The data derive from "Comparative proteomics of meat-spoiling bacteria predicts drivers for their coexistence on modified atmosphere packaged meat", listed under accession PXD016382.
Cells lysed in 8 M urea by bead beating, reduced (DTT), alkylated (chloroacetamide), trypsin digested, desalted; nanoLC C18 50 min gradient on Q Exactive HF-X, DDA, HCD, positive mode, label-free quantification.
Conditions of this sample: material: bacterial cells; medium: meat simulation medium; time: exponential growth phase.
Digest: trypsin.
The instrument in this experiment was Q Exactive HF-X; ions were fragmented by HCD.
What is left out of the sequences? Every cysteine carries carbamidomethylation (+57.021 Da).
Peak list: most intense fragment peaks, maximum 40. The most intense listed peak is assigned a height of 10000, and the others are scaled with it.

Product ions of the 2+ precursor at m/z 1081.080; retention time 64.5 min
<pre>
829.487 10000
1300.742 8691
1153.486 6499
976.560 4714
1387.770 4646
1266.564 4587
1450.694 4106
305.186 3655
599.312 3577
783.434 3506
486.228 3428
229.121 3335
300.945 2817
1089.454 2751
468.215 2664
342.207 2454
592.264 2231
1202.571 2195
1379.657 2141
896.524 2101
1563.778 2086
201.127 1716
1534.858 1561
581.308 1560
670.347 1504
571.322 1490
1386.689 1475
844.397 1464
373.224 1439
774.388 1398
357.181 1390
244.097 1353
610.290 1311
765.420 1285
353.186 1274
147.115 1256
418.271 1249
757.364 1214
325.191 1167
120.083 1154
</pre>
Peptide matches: {"DLLNGNFSPNLFPNSLISAK": 0.90}
Chemical formula: C98H153N25O30; Theoretical neutral mass: 2160.1215 Da; Protein: GTPase HflX (hflX, A0AAW8RAT5); Protein positions: 321-340; Order not shown by the fragments: D1-L2, N4-N6, P9-L11, P13-L16, S18-A19
Fragment matches:
<pre>
829.487 10000 (y8)
1300.742 8691 (y12)
1153.486 6499 (none)
976.560 4714 (y9)
1387.770 4646 (y13)
1266.564 4587 (none)
1450.694 4106 (none)
305.186 3655 (y3)
599.312 3577 (none)
783.434 3506 (none)
486.228 3428 (none)
229.121 3335 (b2)
300.945 2817 (none)
1089.454 2751 (none)
468.215 2664 (none)
342.207 2454 (b3)
592.264 2231 (none)
1202.571 2195 (none)
1379.657 2141 (none)
896.524 2101 (none)
1563.778 2086 (none)
201.127 1716 (a2)
1534.858 1561 (y14)
581.308 1560 (none)
670.347 1504 (none)
571.322 1490 (none)
1386.689 1475 (none)
844.397 1464 (b8-NH3)
373.224 1439 (none)
774.388 1398 (b7)
357.181 1390 (none)
244.097 1353 (none)
610.290 1311 (b6-NH3)
765.420 1285 (none)
353.186 1274 (none)
147.115 1256 (y1)
418.271 1249 (y4)
757.364 1214 (b7-NH3)
325.191 1167 (internal PNL)
120.083 1154 (Imm-F)
</pre>